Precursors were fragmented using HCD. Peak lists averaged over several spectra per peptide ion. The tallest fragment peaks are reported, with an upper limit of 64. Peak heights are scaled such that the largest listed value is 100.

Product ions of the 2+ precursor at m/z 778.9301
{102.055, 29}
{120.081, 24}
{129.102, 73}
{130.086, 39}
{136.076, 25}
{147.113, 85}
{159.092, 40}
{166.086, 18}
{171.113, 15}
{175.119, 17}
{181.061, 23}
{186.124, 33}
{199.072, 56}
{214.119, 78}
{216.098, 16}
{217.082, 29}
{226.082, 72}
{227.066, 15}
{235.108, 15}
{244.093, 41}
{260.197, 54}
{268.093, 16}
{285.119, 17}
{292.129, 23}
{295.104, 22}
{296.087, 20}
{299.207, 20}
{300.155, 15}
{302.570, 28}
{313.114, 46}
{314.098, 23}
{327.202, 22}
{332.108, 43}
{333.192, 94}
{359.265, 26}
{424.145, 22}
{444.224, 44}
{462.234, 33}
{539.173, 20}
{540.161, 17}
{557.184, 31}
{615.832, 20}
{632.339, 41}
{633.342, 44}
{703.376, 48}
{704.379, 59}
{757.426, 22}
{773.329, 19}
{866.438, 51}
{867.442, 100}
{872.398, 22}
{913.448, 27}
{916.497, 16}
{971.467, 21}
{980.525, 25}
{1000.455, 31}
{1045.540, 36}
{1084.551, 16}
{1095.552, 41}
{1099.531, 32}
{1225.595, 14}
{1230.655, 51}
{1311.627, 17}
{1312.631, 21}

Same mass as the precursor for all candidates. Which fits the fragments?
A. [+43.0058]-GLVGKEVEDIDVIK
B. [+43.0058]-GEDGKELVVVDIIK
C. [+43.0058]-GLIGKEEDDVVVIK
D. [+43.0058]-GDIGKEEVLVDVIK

C, namely [+43.0058]-GLIGKEEDDVVVIK. Matched fragment ions of the b and y series: 4 for A, 2 for B, 11 for C and 3 for D.

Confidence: almost certain
Peaks accounted for: 102.055 -> immonium E | 129.102 -> y1-18 | 130.086 -> y1-17 | 147.113 -> y1 | 186.124 -> a2 | 214.119 -> b2 | 260.197 -> y2 | 299.207 -> a3 | 327.202 -> b3 | 359.265 -> y3 | 615.832 -> y11(2+) | 916.497 -> y8 | 1000.455 -> b9 | 1045.540 -> y9 | 1099.531 -> b10 | 1230.655 -> y11